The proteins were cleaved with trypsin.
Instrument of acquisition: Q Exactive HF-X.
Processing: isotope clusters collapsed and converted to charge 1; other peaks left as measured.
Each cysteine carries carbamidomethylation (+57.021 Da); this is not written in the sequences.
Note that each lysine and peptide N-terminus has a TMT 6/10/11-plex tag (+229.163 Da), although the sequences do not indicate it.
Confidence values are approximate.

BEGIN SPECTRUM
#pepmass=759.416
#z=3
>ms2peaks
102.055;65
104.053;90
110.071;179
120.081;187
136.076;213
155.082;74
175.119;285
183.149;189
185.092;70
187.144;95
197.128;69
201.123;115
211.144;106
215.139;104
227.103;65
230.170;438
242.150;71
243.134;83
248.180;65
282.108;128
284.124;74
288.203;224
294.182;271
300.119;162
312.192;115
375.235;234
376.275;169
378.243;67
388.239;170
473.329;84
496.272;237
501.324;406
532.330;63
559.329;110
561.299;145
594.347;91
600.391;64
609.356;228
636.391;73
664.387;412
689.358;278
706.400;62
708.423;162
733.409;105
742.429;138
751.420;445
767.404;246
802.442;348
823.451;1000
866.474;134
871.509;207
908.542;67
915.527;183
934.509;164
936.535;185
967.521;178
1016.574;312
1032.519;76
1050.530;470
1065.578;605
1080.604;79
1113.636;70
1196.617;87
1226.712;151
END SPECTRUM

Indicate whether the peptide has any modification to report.
No.

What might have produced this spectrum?
SALYSPSDPLTLLQADTVR
Estimated probability: 0.99
Other candidates: none in contention

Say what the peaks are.
136.076 (Imm-Y); 175.119 (y1); 230.170 (whole tag); 282.108 (internal PSD-H2O); 294.182 (internal PLT-H2O); 300.119 (internal PSD); 312.192 (internal PLT); 375.235 (y3); 388.239 (b2); 473.329 (a3); 501.324 (b3); 561.299 (y5); 636.391 (a4); 664.387 (b4); 689.358 (y6); 733.409 (b5-H2O); 751.420 (b5); 802.442 (y7); 915.527 (y8); 1016.574 (y9); 1032.519 (b8-H2O); 1050.530 (b8); 1226.712 (y11)